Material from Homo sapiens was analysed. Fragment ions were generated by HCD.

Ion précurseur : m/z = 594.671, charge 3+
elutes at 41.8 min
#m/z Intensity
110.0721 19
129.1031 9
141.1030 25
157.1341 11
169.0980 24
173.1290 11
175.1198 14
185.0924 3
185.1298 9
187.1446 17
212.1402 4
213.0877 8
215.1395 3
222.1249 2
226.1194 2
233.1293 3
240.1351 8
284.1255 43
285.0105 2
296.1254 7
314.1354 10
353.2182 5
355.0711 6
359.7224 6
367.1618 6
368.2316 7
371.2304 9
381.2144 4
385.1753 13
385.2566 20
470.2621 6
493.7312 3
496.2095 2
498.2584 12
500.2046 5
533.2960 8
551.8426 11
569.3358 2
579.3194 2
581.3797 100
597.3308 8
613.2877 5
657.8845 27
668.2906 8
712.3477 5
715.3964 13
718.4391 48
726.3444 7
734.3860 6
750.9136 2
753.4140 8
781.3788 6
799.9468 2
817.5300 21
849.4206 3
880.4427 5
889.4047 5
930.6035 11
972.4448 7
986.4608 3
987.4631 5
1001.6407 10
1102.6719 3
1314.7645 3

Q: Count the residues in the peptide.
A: The peptide has 17 residues.

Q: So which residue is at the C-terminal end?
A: R (arginine).

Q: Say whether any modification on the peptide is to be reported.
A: No modifications to list.

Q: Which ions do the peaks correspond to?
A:
  110.0721 Imm-H
  141.1030 internal AP-CO
  157.1341 a2
  169.0980 internal AP
  175.1198 y1
  185.0924 internal DP-CO
  185.1298 b2
  213.0877 internal DP
  240.1351 internal APA
  284.1255 internal PAD
  296.1254 internal PDT-H2O
  314.1354 internal PDT
  353.2182 b4
  359.7224 y6++
  368.2316 y3-NH3
  385.1753 internal PDTA
  385.2566 y3
  496.2095 internal PADPD
  498.2584 internal PDTAI
  533.2960 y15+++
  551.8426 y10++
  581.3797 y5
  597.3308 internal PDTAIV
  657.8845 y12++
  715.3964 y13++
  718.4391 y6
  750.9136 y14++
  781.3788 b8
  930.6035 y8
  1001.6407 y9
  1102.6719 y10
  1314.7645 y12

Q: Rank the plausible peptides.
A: IAPADPDTAIVHPVPIR 99%